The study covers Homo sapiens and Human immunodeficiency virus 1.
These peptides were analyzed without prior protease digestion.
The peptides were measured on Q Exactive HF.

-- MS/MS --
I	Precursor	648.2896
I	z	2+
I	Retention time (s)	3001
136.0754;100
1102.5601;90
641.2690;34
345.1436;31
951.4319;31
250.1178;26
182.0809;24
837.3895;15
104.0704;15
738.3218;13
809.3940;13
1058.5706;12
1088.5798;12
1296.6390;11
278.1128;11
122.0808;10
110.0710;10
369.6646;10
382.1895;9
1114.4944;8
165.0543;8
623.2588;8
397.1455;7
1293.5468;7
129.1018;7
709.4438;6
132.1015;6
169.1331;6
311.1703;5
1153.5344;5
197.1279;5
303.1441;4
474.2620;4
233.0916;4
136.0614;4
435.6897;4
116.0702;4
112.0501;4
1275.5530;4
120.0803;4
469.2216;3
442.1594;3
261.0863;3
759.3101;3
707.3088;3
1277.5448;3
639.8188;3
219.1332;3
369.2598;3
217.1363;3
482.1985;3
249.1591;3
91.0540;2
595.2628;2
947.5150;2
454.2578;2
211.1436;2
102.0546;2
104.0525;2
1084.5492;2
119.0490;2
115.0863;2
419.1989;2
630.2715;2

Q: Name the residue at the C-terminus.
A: Tyrosine, Y.

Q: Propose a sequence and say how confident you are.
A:
1) MIHSGDPVNYY: near certain

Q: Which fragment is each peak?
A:
- 104.0525: Imm-M
- 110.0710: Imm-H
- 136.0754: Imm-Y
- 169.1331: int PV-CO
- 182.0809: y1
- 197.1279: int PV
- 217.1363: a2
- 250.1178: int NY-CO
- 278.1128: int NY
- 311.1703: int PVN
- 345.1436: y2
- 369.6646: b7^2
- 382.1895: b3
- 397.1455: int HSGD
- 419.1989: b8^2
- 442.1594: y3-NH3
- 469.2216: b4
- 623.2588: b6-H2O
- 641.2690: b6
- 738.3218: b7
- 809.3940: a8
- 837.3895: b8
- 951.4319: b9
- 1114.4944: b10

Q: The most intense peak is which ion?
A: At m/z 136.0754: Imm-Y, corresponding to the immonium ion of tyrosine.

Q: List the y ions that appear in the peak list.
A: y1 and y2.